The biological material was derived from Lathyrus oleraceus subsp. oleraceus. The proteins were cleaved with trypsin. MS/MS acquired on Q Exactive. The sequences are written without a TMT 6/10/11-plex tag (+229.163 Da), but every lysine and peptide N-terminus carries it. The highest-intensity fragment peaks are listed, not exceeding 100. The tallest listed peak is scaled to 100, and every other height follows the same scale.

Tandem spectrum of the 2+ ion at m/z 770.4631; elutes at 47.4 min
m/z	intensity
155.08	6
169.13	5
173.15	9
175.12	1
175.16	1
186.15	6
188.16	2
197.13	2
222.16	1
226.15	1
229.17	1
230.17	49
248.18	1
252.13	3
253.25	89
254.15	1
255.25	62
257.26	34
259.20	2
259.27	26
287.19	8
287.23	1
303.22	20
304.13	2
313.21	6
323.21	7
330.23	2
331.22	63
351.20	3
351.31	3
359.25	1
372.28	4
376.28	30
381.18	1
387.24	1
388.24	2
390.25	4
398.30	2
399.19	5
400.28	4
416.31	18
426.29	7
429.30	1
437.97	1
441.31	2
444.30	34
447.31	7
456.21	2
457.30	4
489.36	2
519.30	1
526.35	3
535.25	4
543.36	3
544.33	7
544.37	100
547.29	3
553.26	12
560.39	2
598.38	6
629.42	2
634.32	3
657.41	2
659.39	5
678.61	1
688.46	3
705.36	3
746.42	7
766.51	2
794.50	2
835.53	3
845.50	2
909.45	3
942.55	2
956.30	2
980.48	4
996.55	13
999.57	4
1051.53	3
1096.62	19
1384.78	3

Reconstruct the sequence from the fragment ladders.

Given a precursor m/z of 770.4631 and a charge of 2+, the neutral mass equals 1538.912 Da.

Beginning at water plus a proton (19.018), read the y ions from the C-terminus:
y1 376.28: +357.26 = K(+229.16)
y2 447.31: +71.03 = A
y3 544.37: +97.06 = P
y4 659.39: +115.02 = D
y5 746.42: +87.03 = S
y6 845.50: +99.08 = V
y7 942.55: +97.05 = P
y8 999.57: +57.02 = G
y9 1096.62: +97.05 = P
What is left from the last y ion to MH+: 443.30 = maybe L/I + T, after taking off the terminal +229.16; order not shown

b series, read from the N-terminus, beginning at a proton (1.007):
b1 331.22: +330.21 = T with the terminal +229.16
b2 444.30: +113.08 = L/I
b4 598.38: +154.08 = maybe G + P; order not shown
b6 794.50: +196.12 = maybe P + V; order not shown
b8 996.55: +202.05 = maybe D + S; order not shown
Subtracting water and the last b ion from MH+: 525.36 = a gap, not read here

So the match is TLPGPVSDPAK, and its mass works out to 1538.907 Da. The steps do not tell L from I, so the letters chosen there are not shown by the ladders.

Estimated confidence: secure, 99%
Ions assigned:
544.37,y3
331.22,b1
230.17,cleaved tag
444.30,b2
376.28,y1
303.22,a1
1096.62,y9
416.31,a2
996.55,b8
553.26,int PGPVSD
746.42,y5
426.29,b2-H2O
447.31,y2
155.08,int PG
598.38,b4
169.13,int PV-CO
399.19,int PVSD
659.39,y4
999.57,y8
351.20,int PGPV
526.35,y3-H2O
252.13,int PGP
766.51,a6
794.50,b6
942.55,y7
197.13,int PV
845.50,y6
429.30,y2-H2O
254.15,int GPV
359.25,y1-NH3
Likely co-fragmented peptide: TSESAFGAAIK (2+, m/z 770.44): y2 489.36, b3 547.29, y3 560.39, b4 634.32, y5 688.46, b5 705.36, y6 835.53, b7 909.45, b8 980.48, b9 1051.53